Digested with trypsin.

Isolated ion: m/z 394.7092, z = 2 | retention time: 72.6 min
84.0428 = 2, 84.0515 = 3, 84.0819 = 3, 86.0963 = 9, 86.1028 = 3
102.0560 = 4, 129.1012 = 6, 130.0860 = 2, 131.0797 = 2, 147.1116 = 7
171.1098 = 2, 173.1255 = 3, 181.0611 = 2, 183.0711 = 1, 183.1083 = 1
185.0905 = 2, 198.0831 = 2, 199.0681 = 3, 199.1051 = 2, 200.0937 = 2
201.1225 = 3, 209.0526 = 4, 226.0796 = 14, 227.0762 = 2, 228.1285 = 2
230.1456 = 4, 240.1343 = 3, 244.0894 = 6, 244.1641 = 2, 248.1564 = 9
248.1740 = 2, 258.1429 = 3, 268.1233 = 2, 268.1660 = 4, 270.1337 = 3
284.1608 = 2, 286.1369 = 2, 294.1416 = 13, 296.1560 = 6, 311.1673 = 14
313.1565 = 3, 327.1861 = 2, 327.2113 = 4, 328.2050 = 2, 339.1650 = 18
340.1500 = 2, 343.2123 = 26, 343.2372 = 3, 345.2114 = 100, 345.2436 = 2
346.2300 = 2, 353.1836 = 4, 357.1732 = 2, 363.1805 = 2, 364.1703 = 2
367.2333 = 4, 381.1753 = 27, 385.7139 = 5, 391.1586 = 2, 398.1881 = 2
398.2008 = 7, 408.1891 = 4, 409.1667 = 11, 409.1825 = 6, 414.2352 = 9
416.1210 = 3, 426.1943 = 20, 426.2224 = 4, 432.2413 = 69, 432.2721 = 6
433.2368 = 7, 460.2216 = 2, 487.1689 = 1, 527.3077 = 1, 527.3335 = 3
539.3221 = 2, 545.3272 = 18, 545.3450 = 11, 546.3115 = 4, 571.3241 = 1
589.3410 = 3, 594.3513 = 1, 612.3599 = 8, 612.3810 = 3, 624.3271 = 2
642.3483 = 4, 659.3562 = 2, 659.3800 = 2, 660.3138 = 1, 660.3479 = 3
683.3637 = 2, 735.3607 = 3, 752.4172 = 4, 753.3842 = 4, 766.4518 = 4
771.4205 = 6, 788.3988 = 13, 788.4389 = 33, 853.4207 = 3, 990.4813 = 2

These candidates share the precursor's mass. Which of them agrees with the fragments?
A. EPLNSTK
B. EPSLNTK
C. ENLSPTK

C, peptide ENLSPTK.

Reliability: 0.99
Ion assignments: 147.1116 -> y1, 248.1564 -> y2, 345.2114 -> y3, 432.2413 -> y4, 545.3272 -> y5, 659.3800 -> y6, 244.0894 -> b2, 357.1732 -> b3, 129.1012 -> y1-H2O, 130.0860 -> y1-NH3, 230.1456 -> y2-H2O, 414.2352 -> y4-H2O, 527.3077 -> y5-H2O, 642.3483 -> y6-NH3, 226.0796 -> b2-H2O, 339.1650 -> b3-H2O, 340.1500 -> b3-NH3, 426.1943 -> b4-H2O, 102.0560 -> a1, 171.1098 -> internal-PT-CO, 173.1255 -> internal-LS-CO, 185.0905 -> internal-SP, 199.1051 -> internal-PT, 201.1225 -> internal-LS, 286.1369 -> internal-SPT, 84.0428 -> imm E-H2O, 86.0963 -> imm L/I